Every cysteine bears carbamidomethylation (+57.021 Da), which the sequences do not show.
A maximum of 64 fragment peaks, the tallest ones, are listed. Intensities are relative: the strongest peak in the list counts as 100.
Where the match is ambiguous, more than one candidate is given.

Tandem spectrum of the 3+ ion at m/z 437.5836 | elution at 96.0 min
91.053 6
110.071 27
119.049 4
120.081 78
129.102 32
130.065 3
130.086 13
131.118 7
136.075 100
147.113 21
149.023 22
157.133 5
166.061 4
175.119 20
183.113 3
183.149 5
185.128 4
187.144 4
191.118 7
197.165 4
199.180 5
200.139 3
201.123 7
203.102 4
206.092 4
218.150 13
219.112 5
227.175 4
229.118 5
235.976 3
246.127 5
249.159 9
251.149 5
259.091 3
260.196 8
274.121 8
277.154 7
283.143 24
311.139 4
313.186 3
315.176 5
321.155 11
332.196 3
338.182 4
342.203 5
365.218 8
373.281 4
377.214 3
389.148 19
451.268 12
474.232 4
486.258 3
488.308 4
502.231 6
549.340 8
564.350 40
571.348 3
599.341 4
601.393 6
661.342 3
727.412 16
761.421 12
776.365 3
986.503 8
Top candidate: KVEELYLAFAK, 0.99
Formula: C63H99N13O17; Calculated monoisotopic mass: 1309.7282 Da; Share of listed intensity explained: 44%; Cleavages seen: 6 of 10; Protein's organism: Schistosoma mansoni; Order not fixed by the main ion series: K1-E4, L7-A8
Matched peaks:
mz,ion
120.08,Imm-F
129.10,y1-18
130.09,y1-17
136.08,Imm-Y
147.11,y1
183.11,y3^2
200.14,y2-18
201.12,y2-17
218.15,y2
332.20,LAF internal
365.22,y3
486.26,b4
549.34,y5
571.35,a5
599.34,b5
Likely also present: ICLDILK [z=2] - y2 260.20, b2 274.12, y3 373.28, y4 488.31, b4 502.23, y5 601.39, y6 761.42

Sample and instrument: Sample species: Schistosoma mansoni. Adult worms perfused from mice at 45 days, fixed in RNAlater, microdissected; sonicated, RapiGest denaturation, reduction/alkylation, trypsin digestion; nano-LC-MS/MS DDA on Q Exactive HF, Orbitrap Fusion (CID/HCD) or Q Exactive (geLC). Experimental condition: material: male head; time: adult, 45 days after mouse infection; sex: male. The digestion used trypsin.